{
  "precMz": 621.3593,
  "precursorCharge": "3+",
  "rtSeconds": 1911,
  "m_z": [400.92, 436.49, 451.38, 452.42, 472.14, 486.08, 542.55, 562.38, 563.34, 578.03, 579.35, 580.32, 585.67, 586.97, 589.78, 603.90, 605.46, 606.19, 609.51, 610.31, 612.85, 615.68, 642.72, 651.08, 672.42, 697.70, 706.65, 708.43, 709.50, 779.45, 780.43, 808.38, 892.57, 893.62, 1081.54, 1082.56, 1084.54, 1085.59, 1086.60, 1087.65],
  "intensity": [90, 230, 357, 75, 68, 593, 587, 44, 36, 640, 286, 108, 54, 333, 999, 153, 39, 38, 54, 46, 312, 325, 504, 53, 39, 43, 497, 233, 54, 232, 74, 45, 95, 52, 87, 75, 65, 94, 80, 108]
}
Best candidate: [+304.2071]-TEHQAVLAEQK[+304.2071] (0.99)
Modifications: a TMTpro tag on the N-terminus and a TMTpro tag on K11 | Chemical formula: C69[13C]14H138N18[15N]4O25 | Precursor mass error: +0.3 ppm | Matched intensity: 69% | Bonds covered: 8 of 10 | Source protein: ATP-binding cassette sub-family C member 5 (ABCC5, O15440) | Species: Homo sapiens
Matched peaks: b4^2 at 400.92, b5^2 at 436.49, y1 at 451.38, y1 M+1 at 452.42, b6^2 at 486.08, b7^2 at 542.55, y2-NH3 at 562.38, b8^2 at 578.03, y2 at 579.35, y2 M+1 at 580.32, y8-H2O^2 at 586.97, parent-H2O^3 at 615.68, b9^2 at 642.72, b3 at 672.42, b10^2 at 706.65, y3 at 708.43, y3 M+1 at 709.50, y4 at 779.45, y4 M+1 at 780.43, y5 at 892.57, y5 M+1 at 893.62

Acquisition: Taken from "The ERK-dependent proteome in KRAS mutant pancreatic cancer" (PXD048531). Sample species: Homo sapiens. Sample details: material: cultured cells; health: pancreatic ductal adenocarcinoma (KRAS mutant); extract: total peptides (global proteome); multiplexed conditions: SCH772984 1 uM vs vehicle (DMSO), 1 h and 24 h; fraction: 15. The proteins had been digested by trypsin. MS/MS on Orbitrap Fusion Lumos, fragmentation by CID. MS2 resolution: low (0.5 m/z tolerance).